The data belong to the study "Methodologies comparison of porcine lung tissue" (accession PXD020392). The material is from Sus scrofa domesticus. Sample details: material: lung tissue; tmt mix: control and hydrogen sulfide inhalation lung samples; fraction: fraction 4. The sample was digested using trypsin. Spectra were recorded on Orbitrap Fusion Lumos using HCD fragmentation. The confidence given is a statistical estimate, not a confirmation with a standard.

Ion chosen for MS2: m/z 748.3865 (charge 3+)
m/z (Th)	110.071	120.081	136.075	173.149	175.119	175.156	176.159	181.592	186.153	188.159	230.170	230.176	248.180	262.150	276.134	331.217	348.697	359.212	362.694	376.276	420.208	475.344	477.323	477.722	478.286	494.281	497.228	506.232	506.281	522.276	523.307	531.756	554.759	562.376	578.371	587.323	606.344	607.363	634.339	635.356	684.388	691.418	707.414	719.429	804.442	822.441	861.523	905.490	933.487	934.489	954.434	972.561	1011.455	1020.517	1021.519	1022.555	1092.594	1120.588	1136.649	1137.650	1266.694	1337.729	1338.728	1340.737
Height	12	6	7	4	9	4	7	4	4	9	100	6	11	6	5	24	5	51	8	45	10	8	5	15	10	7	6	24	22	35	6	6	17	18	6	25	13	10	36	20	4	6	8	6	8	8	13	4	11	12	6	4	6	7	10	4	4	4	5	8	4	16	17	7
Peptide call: [TMT6plex]-ELDHDDGPLSLDETTK[TMT6plex]
Estimated probability: 99%
Alternatives: none
Theoretical neutral mass: 2242.1371 Da | Mass error: +0.3 ppm | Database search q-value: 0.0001 | Protein match: Bromodomain-containing protein 9 (BRD9, A0A0B8RW18) | Residues: 533-548 | Organism: Sus scrofa | Measured neutral mass: 2242.138 Da
Fragment assignments:
tag ion: 230.170
b1: 359.212
y1: 376.276
b3: 587.323
b7^2: 506.232
a1: 331.217
b8^2: 554.759
b6^2: 477.722
immonium H: 110.071
b5^2: 420.208
b4^2: 362.694
y4: 707.414
y5: 822.441
b6: 954.434
b7-H2O^2: 497.228
b7: 1011.455
y3: 578.371
y2: 477.323
y7: 1022.555
Probably mixed in: [TMT6plex]-EFQLGESVK[TMT6plex] (2+), giving y2 475.344, b2 506.281, y3 562.376, b3 634.339, y4 691.418, b5 804.442, y6 861.523, b6 933.487, b7 1020.517, y8 1136.649